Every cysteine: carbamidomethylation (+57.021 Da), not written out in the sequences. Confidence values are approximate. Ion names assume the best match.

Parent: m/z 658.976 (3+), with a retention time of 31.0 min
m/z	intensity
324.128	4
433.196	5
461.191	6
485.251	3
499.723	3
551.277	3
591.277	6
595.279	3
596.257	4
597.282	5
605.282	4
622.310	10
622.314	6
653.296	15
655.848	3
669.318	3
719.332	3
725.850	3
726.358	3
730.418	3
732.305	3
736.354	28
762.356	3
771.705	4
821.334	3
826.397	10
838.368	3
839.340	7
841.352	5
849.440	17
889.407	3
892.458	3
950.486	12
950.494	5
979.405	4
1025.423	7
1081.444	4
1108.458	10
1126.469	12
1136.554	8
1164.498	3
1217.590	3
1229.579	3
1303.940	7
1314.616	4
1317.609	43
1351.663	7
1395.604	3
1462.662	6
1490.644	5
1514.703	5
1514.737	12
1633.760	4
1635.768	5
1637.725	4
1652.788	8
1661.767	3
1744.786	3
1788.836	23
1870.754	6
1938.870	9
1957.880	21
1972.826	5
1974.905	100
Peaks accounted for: y3 +FYR at 485.251 | y4 +H at 622.310 | y5 +N at 736.354 | y6 +I at 849.440 | y7 +T at 950.486 | y8 +W at 1136.554 | y10 +SQ at 1351.663 | y11 +Y at 1514.703 | y12 2+ +H at 826.397 | y13 +H at 1788.836 | b3 +GEH at 324.128 | b4 +H at 461.191 | b7 +YSQ at 839.340 | b8 +W at 1025.423 | b9 +T at 1126.469 | b12 +INH at 1490.644 | b13 +F at 1637.725 | y4-NH3 at 605.282 | y5-NH3 at 719.332 | y12-H2O at 1633.760 | b7-H2O at 821.334 | b9-H2O at 1108.458 | a4 at 433.196 | a12 at 1462.662 | precursor-NH3 3+ at 653.296 | precursor at 1974.905
Proposed peptides:
* GEHHYSQWTINHFYR (99%)
Modifications: none; Theoretical neutral mass: 1973.8921 Da; Explained intensity: 59%; Backbone bonds with an ion: 11 of 14; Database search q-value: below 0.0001; Protein: Glycoside hydrolase family 97 protein (D1632_09160, A0A3M7LCK0); Location: 469-483; Measured neutral mass: 1973.906 Da; Residues the ladder does not order: G1-E2, S6-Q7, Y14-R15

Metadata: The sample was prepared from Chryseobacterium nematophagum. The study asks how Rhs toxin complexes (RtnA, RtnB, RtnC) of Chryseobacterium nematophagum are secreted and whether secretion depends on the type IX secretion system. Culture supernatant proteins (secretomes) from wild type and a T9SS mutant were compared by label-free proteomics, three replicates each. Recorded for this sample: material: culture supernatant (secreted proteins); time: overnight culture; extract: TCA precipitation. The peptides come from proteins digested with trypsin. Mass spectrometer: timsTOF HT.